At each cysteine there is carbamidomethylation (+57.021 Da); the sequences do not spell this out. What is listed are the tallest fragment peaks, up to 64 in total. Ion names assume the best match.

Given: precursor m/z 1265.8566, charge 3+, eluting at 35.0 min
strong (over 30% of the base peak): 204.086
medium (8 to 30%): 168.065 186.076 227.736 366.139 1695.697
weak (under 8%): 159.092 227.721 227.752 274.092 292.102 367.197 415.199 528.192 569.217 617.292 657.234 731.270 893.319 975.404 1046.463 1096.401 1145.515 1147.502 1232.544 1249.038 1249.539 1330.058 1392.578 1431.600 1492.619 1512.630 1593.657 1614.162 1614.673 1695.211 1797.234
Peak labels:
159.092 → W immonium
168.065 → oxonium HexNAc-2H2O
186.076 → oxonium HexNAc-H2O
204.086 → oxonium HexNAc
366.139 → oxonium HexHexNAc
367.197 → y3
415.199 → b3
528.192 → oxonium Hex2HexNAc
617.292 → y5
975.404 → y8
1145.515 → y10
1147.502 → Y1^2+
1232.544 → y11
1249.038 → Y2^2+
1249.539 → Y2^2+ isotope
1330.058 → Y3^2+
1392.578 → y12
Match: LDWLGNCSGLNDESYGYK, glycosylated (about 1705 Da of glycan, composition uncertain), probability 0.90
Precursor neutral mass: 3794.548 Da

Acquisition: Peptides were generated by digestion with trypsin. Fragmentation: HCD.